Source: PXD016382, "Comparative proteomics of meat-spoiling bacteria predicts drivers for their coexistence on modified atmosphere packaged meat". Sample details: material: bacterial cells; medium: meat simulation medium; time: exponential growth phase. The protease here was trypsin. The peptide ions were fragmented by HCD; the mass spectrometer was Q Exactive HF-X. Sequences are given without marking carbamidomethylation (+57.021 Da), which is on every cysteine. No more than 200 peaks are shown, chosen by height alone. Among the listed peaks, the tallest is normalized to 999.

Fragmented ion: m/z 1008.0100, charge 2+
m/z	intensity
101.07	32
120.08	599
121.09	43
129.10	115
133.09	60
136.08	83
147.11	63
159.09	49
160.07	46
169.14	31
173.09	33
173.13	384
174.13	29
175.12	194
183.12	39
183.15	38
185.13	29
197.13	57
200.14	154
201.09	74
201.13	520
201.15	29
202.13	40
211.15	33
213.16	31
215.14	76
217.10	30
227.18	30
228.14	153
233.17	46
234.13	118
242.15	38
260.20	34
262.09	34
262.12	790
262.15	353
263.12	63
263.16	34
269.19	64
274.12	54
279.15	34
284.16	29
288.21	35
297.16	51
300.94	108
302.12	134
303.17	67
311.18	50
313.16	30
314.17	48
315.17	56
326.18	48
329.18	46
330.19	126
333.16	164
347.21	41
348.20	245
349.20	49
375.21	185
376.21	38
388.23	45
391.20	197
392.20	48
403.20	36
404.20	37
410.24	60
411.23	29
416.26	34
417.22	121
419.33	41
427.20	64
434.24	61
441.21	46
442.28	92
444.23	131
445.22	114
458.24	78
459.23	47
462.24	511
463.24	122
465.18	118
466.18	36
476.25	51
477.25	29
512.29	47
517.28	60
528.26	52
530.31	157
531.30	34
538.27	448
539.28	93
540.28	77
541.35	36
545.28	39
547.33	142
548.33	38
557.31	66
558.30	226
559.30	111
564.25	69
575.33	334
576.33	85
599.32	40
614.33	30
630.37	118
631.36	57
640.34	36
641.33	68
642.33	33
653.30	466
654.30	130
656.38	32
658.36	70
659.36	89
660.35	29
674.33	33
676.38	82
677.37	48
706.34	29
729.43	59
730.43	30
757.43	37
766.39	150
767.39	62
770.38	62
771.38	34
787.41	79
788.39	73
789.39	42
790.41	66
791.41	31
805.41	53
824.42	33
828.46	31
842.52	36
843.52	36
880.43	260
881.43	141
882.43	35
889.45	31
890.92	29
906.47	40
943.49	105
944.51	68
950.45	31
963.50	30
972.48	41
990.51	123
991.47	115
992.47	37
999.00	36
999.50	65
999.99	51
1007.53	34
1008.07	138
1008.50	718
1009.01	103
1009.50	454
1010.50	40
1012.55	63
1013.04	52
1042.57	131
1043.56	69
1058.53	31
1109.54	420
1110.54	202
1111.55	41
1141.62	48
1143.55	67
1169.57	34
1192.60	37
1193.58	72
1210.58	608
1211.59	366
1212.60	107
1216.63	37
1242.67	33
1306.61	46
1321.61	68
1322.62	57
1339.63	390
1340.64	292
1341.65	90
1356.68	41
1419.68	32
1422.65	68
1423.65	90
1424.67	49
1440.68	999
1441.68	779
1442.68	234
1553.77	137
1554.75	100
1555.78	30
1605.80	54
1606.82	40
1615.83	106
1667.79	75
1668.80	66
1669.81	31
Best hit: SLFNITETTQNIDFESR - high, 99%
Mods: none; Monoisotopic mass: 2013.9643 Da; Error: +20.4 ppm; Matched intensity: 63%; Bonds covered: 14 of 16; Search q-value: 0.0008; Organism: Brochothrix thermosphacta; Observed mass: 2014.005 Da; Order taken from the database: S1-L2, T9-Q10
Fragment annotation: 175.12 (y_1), 262.15 (y_2), 391.20 (y_3), 538.27 (y_4), 653.30 (y_5), 766.39 (y_6), 880.43 (y_7), 1109.54 (y_9), 1210.58 (y_10), 1339.63 (y_11), 1440.68 (y_12), 1553.77 (y_13), 201.13 (b_2), 348.20 (b_3), 462.24 (b_4), 575.33 (b_5), 906.47 (b_8), 991.47 (y_8-NH3), 1321.61 (y_11-H2O), 1423.65 (y_12-NH3), 183.12 (b_2-H2O), 330.19 (b_3-H2O), 444.23 (b_4-H2O), 445.22 (b_4-NH3), 557.31 (b_5-H2O), 558.30 (b_5-NH3), 658.36 (b_6-H2O), 787.41 (b_7-H2O), 788.39 (b_7-NH3), 173.13 (a_2), 434.24 (a_4), 547.33 (a_5), 999.00 (parent-H2O++), 999.50 (parent-NH3++), 197.13 (internal IT-H2O), 200.14 (internal NI-CO), 215.14 (internal IT), 228.14 (internal NI), 234.13 (internal FN-CO), 262.12 (internal FN), 311.18 (internal NIT-H2O), 329.18 (internal NIT), 375.21 (internal LFN), 476.25 (internal FNIT), 101.07 (imm(Q)), 120.08 (imm(F)), 121.09 (imm(F) isotope), 174.13 (a_2 isotope), 201.15 (internal NI-CO isotope), 202.13 (b_2 isotope), 263.12 (internal FN isotope), 263.16 (y_2 isotope), 349.20 (b_3 isotope), 392.20 (y_3 isotope), 463.24 (b_4 isotope), 539.28 (y_4 isotope), 559.30 (b_5-NH3 isotope), 576.33 (b_5 isotope), 654.30 (y_5 isotope), 767.39 (y_6 isotope), 789.39 (b_7-NH3 isotope), 881.43 (y_7 isotope), 992.47 (y_8-NH3 isotope), 999.99 (parent-NH3++ isotope), 1110.54 (y_9 isotope), 1111.55 (y_9 2nd isotope), 1211.59 (y_10 isotope), 1212.60 (y_10 2nd isotope), 1322.62 (y_11-H2O isotope), 1340.64 (y_11 isotope), 1341.65 (y_11 2nd isotope), 1441.68 (y_12 isotope), 1442.68 (y_12 2nd isotope)